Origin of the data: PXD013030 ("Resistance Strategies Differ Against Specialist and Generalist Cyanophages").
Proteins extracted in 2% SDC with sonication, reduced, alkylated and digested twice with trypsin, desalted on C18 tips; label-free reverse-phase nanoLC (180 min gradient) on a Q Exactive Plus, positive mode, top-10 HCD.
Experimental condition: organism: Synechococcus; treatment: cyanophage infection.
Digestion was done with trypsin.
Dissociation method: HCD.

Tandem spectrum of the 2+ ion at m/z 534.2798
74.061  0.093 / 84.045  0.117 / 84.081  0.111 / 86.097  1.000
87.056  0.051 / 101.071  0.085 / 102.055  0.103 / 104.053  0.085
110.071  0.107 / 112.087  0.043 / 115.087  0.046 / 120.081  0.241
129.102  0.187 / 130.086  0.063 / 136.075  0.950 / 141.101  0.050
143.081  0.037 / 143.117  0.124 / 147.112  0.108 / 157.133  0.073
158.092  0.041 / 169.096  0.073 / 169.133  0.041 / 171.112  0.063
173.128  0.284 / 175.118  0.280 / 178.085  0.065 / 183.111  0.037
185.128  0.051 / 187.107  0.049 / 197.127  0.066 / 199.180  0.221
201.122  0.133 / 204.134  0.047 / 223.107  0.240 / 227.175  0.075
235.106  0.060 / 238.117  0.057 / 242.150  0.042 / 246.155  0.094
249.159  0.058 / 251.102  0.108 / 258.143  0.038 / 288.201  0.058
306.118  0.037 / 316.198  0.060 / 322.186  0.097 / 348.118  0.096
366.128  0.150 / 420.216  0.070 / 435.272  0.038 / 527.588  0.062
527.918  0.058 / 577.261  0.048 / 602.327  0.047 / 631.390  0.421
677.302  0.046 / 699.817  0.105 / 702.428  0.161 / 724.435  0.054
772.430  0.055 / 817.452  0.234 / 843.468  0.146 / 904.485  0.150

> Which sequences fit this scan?
#1 YSDAPVLFR, 0.99

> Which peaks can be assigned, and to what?
imm L/I (86.097), imm Y (136.075), y5 (631.390), y1 (175.118), imm F (120.081), a2 (223.107), y7 (817.452), y6 (702.428), b3 (366.128), y8 (904.485), b2 (251.102), y2 (322.186), b3-H2O (348.118), int AP (169.096), int PV (197.127), y5^2 (316.198), int AP-CO (141.101), imm R-NH3 (112.087), y1-NH3 (158.092), int PV-CO (169.133), y3 (435.272)